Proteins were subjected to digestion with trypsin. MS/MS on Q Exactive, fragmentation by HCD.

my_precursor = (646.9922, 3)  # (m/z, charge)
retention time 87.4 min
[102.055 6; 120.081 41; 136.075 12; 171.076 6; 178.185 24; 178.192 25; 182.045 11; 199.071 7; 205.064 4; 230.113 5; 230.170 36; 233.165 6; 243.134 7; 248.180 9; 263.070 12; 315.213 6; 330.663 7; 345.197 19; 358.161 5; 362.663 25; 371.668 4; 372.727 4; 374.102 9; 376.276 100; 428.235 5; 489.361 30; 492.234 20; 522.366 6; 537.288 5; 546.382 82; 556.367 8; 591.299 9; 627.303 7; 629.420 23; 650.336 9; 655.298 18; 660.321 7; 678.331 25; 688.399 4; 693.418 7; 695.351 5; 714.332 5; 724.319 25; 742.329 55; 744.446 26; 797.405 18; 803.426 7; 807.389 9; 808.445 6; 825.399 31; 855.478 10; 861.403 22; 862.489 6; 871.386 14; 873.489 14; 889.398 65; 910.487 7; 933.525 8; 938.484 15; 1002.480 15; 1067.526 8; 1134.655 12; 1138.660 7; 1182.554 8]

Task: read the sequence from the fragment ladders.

The neutral mass is 1937.955 Da for the 3+ precursor at m/z 646.9922.

In the y series, reading runs from the C-terminus and begins at water plus a proton (19.018):
y1 376.276: +357.258 = K(+229.16)
y2 489.361: +113.085 = L/I
y3 546.382: +57.021 = G
y4 693.418: +147.036 = M(+15.99)
y5 808.445: +115.027 = D
Intact peptide (MH+) less the final y ion: 1130.52 = a stretch of undetermined residues

b ions, from the N-terminus, starting at a proton (1.007):
b1 345.197: +344.190 = D with the terminal +229.16
b2 492.234: +147.037 = M(+15.99)
b3 655.298: +163.064 = Y
b4 742.329: +87.031 = S
b5 889.398: +147.069 = F
b6 1002.480: +113.082 = L/I

Given the precursor mass, the b ion at 1002.480 and the y ion at 808.445 break bonds that are 129.04 apart: E

The match is [TMT6plex]-DM[Oxidation]YSFLEDM[Oxidation]GLK[TMT6plex] (calculated mass 1937.952 Da). The ladders do not distinguish L from I.

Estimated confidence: 0.99
Marked peaks:
- y1, 376.276
- y2, 489.361
- y3, 546.382
- y4, 693.418
- y5, 808.445
- b1, 345.197
- b2, 492.234
- b3, 655.298
- b4, 742.329
- b5, 889.398
- b6, 1002.480
- y4-64, 629.420
- y5-64, 744.446
- y6-64, 873.489
- b2-64, 428.235
- b3-64, 591.299
- b4-64, 678.331
- b4-18, 724.319
- b5-64, 825.399
- b5-18, 871.386
- b6-64, 938.484
- b7-64, 1067.526
- b8-64, 1182.554
- a3, 627.303
- a4, 714.332
- a5, 861.403
- M[Oxidation]G internal, 205.064
- LE internal, 243.134
- DM[Oxidation] internal, 263.070
- LED internal, 358.161
- immonium E, 102.055
- immonium F, 120.081
- immonium Y, 136.075
- whole tag, 230.170